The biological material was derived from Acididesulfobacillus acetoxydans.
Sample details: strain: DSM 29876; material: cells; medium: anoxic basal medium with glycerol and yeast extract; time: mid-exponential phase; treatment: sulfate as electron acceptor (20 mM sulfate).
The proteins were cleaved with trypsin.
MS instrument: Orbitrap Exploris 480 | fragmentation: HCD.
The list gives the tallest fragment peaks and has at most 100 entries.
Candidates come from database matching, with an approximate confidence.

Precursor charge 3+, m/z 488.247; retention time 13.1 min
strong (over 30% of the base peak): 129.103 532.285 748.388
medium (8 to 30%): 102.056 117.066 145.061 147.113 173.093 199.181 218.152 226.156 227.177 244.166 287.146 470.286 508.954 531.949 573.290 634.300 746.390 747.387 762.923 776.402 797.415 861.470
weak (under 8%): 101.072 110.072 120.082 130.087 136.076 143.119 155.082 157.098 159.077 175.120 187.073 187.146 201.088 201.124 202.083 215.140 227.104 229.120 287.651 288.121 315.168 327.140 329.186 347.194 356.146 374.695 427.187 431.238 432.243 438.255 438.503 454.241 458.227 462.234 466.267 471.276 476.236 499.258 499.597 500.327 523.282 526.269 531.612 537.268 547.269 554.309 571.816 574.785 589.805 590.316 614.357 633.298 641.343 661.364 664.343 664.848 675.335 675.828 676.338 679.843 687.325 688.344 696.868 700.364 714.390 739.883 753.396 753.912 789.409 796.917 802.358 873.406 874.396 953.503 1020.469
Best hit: SGGIKFADNPEEAK
Posterior probability: 99%
PTMs: none; Formula: C63H99N17O23; Calculated monoisotopic mass: 1461.7100 Da; Explained intensity: 31%; Backbone bonds with an ion: 13 of 13; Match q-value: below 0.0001; Source protein: Succinate--CoA ligase [ADP-forming] subunit beta (sucC, A0A8S0WFY4); Protein positions: 56-69; Species: Acididesulfobacillus acetoxydans; Observed mass: 1461.719 Da; Residues whose order the peaks leave open: none
What each peak is:
Imm-E: 102.06
a2: 117.07
Imm-F: 120.08
y1-H2O: 129.10
y1-NH3: 130.09
b2: 145.06
y1: 147.11
y2-NH3: 201.12
b3: 202.08
y2: 218.15
y5^2: 287.15
b4: 315.17
y3-H2O: 329.19
y3: 347.19
y4-H2O: 458.23
y4: 476.24
y5: 573.29
y10^2: 574.79
b7: 661.36
y13-NH3^2: 679.84
y6: 687.33
y13^2: 688.34
b8: 776.40
y7: 802.36
y8: 873.41
y9: 1020.47